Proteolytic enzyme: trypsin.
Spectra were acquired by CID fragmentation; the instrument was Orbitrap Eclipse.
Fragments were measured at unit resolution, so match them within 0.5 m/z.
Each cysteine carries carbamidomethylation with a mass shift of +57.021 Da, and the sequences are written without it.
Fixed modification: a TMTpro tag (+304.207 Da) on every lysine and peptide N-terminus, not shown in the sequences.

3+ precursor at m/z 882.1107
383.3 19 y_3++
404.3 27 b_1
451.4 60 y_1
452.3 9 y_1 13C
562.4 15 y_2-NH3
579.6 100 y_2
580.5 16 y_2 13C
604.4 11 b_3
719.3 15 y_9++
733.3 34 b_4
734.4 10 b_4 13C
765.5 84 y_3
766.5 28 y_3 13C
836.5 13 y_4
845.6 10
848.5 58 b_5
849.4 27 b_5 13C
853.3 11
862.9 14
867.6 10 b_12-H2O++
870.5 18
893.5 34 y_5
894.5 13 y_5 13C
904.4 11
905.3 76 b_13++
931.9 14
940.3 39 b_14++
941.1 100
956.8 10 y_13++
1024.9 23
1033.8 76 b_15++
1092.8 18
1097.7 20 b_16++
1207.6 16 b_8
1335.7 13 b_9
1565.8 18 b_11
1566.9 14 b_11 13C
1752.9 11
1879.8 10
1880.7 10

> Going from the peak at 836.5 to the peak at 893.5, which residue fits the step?
Taking the difference yields 57.0, in agreement with glycine (G), residue mass 57.0.

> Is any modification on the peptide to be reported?
Negative.

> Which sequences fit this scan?
#1 VSIEDPFDQDDWGAWQK 0.99

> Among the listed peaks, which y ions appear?
y1, y2, y3, y4, y5, y9 and y13.

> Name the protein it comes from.
Alpha-enolase (Eno1, P17182), residues 290 to 306.